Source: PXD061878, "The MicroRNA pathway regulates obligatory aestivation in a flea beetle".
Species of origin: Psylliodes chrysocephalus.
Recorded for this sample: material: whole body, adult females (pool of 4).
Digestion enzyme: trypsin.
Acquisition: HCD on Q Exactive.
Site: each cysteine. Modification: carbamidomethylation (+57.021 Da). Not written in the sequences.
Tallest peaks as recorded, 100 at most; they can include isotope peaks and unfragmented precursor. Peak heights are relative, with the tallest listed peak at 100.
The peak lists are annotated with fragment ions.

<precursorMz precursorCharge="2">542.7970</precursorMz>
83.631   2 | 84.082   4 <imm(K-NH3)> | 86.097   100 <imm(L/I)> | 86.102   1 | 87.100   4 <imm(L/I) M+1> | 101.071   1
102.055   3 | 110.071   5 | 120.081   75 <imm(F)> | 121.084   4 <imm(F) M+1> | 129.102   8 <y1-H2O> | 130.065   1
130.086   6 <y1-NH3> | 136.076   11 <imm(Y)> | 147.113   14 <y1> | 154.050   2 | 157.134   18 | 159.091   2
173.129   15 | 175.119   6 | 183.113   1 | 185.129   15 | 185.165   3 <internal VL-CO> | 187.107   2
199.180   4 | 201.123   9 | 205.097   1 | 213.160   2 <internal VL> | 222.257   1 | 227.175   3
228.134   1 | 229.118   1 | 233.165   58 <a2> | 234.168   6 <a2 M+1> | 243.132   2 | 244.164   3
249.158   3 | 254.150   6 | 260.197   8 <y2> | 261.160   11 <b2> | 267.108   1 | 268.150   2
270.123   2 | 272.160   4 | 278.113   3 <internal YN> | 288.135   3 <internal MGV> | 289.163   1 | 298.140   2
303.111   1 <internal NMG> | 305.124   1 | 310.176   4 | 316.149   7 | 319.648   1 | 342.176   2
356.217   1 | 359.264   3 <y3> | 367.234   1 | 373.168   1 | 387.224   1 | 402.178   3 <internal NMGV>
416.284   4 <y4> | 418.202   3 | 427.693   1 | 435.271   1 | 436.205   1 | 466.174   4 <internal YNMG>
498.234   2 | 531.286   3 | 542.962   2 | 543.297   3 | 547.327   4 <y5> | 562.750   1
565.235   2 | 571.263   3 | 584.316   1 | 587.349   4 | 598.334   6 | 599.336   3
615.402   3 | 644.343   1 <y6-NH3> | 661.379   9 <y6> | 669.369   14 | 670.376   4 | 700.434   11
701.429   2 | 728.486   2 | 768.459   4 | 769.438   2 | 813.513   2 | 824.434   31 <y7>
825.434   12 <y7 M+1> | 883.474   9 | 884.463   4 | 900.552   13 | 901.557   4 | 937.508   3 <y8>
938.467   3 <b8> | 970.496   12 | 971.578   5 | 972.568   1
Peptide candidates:
  FLYNMGVLK (confidence 99%)
Theoretical neutral mass: 1083.5787 Da; Precursor mass error: +0.7 ppm; Share of listed intensity explained: 59%; Cleavages seen: 8 of 8; Taxon: Psylliodes chrysocephalus; Precursor neutral mass: 1083.579 Da; Order not shown by the fragments: none
Likely interfering peptide: IASILNNLVK [z=2] - b2 = 185.129, b3 = 272.160, y5 = 587.349, y6 = 700.434, y8 = 900.552